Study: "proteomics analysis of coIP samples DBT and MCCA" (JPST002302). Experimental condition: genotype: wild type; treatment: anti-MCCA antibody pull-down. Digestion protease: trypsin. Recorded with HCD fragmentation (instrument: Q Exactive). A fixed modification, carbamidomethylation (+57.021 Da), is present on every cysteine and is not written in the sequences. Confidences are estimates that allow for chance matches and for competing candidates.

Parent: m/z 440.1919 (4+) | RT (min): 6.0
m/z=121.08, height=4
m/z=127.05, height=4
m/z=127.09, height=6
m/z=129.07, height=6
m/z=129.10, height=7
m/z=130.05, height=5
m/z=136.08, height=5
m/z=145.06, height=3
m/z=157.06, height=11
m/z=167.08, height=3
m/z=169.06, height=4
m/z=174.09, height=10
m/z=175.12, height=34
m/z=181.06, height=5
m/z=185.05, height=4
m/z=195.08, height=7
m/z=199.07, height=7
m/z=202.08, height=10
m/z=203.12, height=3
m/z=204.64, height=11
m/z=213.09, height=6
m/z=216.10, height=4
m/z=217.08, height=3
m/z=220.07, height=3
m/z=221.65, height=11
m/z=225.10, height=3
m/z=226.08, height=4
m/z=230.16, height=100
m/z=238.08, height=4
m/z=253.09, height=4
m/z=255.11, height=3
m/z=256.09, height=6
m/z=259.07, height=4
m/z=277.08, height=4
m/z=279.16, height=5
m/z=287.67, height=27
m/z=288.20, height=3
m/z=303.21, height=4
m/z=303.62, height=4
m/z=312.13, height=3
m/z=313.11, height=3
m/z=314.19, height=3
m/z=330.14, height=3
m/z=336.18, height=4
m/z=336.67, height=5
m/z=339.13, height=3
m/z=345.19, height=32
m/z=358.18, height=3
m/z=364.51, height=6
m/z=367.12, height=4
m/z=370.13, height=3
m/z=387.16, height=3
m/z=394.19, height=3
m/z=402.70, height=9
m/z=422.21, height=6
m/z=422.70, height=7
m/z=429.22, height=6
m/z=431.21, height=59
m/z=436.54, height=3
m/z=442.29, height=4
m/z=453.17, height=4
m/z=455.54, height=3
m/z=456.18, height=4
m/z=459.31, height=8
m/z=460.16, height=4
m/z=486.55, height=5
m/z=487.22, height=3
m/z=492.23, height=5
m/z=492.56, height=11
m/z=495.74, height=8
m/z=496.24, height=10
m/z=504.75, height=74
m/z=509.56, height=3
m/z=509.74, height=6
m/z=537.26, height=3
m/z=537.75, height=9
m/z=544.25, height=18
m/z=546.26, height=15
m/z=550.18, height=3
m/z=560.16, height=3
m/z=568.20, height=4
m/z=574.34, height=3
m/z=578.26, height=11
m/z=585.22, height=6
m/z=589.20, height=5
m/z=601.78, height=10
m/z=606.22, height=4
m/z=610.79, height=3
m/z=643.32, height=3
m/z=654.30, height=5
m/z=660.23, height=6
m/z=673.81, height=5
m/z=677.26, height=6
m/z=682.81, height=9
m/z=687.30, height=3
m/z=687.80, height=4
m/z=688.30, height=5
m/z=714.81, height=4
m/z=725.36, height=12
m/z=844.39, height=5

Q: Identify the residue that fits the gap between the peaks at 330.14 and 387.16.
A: With a residue mass of 57.02, glycine (G) matches the gap of 57.02.

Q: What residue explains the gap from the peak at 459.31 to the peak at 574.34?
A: They sit 115.03 apart, and that matches aspartate (D) (residue mass 115.03).

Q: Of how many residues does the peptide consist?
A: Peptide length = 15 residues.

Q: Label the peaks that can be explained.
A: y(1) = 175.12, y(3) = 459.31, y(3)²⁺ = 230.16, y(4) = 574.34, y(4)²⁺ = 287.67, y(5)²⁺ = 345.19, y(6)²⁺ = 402.70, y(7)²⁺ = 431.21, y(8)²⁺ = 504.75, y(9)²⁺ = 578.26, y(12)²⁺ = 714.81, b(2) = 202.08, b(3) = 330.14, b(4) = 387.16, y(2)-NH3 = 314.19, y(3)-NH3 = 442.29, y(3)-NH3²⁺ = 221.65, y(4)-NH3²⁺ = 279.16, y(5)-H2O²⁺ = 336.18, y(5)-NH3²⁺ = 336.67, y(6)-NH3²⁺ = 394.19, y(7)-NH3 = 844.39, y(7)-H2O²⁺ = 422.21, y(7)-NH3²⁺ = 422.70, y(8)-H2O²⁺ = 495.74, y(8)-NH3²⁺ = 496.24, y(9)-CH4SO²⁺ = 546.26, y(12)-CH4SO²⁺ = 682.81, b(2)-NH3 = 185.05, b(3)-H2O = 312.13, b(3)-NH3 = 313.11, b(4)-NH3 = 370.13, b(5)-H2O = 456.18, b(6)-H2O = 585.22, a(2) = 174.09, internal GS-H2O = 127.05, internal GS = 145.06, internal SE-H2O = 199.07, internal SQ = 216.10, internal SE = 217.08, internal EM[Oxidation]-H2O = 259.07, internal EM[Oxidation] = 277.08

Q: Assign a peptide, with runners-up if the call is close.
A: NSQGSEM[Oxidation]FGDDDKRR [confident, 99%]

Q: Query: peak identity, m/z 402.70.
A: The peak at m/z 402.70 is the ion y(6)²⁺, which here means the last 6 residues (DDDKRR), charge 2+.

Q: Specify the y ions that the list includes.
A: y1, y3, y4, y5, y6, y7, y8, y9 and y12.

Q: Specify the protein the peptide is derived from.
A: Desmoplakin (Dsp, E9Q557), residues 605 to 619.

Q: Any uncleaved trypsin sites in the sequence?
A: 2 altogether: after K13 and R14.